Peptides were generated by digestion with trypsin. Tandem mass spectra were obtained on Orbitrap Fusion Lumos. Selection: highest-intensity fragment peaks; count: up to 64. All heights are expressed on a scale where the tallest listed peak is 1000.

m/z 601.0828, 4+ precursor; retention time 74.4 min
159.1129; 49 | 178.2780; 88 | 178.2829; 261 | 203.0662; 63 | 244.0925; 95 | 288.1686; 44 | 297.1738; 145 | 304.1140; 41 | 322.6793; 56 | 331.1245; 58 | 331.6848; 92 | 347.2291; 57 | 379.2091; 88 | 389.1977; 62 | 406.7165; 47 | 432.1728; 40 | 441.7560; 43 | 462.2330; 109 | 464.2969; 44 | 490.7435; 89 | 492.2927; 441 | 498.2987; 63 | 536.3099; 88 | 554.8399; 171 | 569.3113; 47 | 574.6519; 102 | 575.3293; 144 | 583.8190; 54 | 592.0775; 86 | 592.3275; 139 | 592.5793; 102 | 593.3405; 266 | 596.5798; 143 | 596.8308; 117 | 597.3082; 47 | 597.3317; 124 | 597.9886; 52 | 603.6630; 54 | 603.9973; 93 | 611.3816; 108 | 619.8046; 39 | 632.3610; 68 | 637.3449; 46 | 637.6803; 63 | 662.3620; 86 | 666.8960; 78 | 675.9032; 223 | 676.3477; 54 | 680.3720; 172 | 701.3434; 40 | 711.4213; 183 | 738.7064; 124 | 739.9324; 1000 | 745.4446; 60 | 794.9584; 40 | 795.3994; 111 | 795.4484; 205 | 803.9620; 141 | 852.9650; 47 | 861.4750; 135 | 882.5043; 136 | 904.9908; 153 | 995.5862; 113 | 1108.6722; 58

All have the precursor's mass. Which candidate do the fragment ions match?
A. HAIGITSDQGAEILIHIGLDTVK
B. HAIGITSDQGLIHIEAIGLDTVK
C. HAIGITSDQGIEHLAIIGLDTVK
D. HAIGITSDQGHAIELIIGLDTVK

A. Series b and y, matched ions: 28 for A, 22 for B, 22 for C and 22 for D.

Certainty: 99%
Annotation: y3 +TVK 347.2291, y6 +GLD 632.3610, y7 +I 745.4446, y8 +H 882.5043, y8²⁺ 441.7560, y9 +I 995.5862, y9²⁺ 498.2987, y10 +L 1108.6722, y10²⁺ 554.8399, y11²⁺ +I 611.3816, y12²⁺ +E 675.9032, y13²⁺ +A 711.4213, y14²⁺ +G 739.9324, y15²⁺ +Q 803.9620, y15³⁺ 536.3099, y16²⁺ +D 861.4750, y16³⁺ 574.6519, y17²⁺ +S 904.9908, y17³⁺ 603.6630, y18³⁺ +T 637.3449, b4 379.2091, b5 +I 492.2927, b6 +T 593.3405, b6²⁺ 297.1738, b7 +S 680.3720, b8 +D 795.3994, b9²⁺ +Q 462.2330, b10²⁺ +G 490.7435, y12-H2O²⁺ 666.8960, y15-H2O²⁺ 794.9584, y15-NH3²⁺ 795.4484, y16-NH3²⁺ 852.9650, b7-H2O 662.3620, b7-H2O²⁺ 331.6848, b8-H2O²⁺ 389.1977, a5 464.2969, precursor-H2O⁴⁺ 596.5798, precursor-NH3⁴⁺ 596.8308, internal-SD 203.0662, internal-DQ 244.0925, internal-TSD 304.1140, internal-SDQ 331.1245, internal-TSDQ 432.1728, y17³⁺+i 603.9973, y18³⁺+i 637.6803